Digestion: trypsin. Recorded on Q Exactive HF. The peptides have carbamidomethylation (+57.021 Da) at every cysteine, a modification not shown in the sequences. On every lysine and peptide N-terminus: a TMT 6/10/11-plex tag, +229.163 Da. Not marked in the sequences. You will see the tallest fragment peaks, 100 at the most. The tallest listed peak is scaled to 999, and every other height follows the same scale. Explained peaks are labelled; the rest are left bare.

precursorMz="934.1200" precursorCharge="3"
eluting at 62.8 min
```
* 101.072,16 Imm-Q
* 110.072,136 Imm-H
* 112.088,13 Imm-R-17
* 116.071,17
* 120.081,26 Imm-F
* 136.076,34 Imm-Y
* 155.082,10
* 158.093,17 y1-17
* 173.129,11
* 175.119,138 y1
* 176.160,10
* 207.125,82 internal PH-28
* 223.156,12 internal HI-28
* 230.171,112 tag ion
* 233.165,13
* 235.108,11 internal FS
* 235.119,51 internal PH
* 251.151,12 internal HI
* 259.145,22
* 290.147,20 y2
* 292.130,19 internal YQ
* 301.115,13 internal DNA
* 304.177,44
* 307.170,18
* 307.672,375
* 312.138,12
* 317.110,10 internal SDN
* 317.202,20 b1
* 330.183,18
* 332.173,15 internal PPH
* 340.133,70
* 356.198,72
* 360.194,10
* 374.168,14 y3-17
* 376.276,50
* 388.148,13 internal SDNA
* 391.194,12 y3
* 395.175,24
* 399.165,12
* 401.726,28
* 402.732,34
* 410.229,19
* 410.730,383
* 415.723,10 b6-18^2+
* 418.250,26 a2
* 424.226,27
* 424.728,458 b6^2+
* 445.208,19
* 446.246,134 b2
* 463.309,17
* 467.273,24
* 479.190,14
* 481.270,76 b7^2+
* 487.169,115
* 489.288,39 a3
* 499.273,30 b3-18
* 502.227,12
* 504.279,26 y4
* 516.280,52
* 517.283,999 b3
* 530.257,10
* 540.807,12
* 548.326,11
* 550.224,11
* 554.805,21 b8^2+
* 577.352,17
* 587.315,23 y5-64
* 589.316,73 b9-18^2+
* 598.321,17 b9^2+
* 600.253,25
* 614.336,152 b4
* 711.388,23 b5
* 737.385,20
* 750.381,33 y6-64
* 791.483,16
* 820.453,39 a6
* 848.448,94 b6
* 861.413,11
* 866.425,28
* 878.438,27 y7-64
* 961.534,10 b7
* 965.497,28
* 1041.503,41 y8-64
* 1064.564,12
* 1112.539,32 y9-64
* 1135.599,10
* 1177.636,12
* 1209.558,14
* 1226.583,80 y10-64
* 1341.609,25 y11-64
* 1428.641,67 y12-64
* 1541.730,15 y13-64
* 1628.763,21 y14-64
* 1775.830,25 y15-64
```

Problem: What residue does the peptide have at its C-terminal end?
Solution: It is arginine (R).

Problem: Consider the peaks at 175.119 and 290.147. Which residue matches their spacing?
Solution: The step is 115.028; aspartate (D) has residue mass 115.027 and matches it.

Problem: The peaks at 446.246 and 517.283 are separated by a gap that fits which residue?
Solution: The spacing comes out at 71.037. That corresponds to alanine (A), residue mass 71.037.

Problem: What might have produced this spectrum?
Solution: SEAPPHIFSISDNAYQYM[+15.9949]LTDR (0.99)

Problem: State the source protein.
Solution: Myosin-6 (Myh6, Q02566), residues 148 to 169 (not unique: other genes encoding it, 1).

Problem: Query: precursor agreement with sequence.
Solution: The mass error is +0.2 ppm, as the calculated m/z is 934.1198.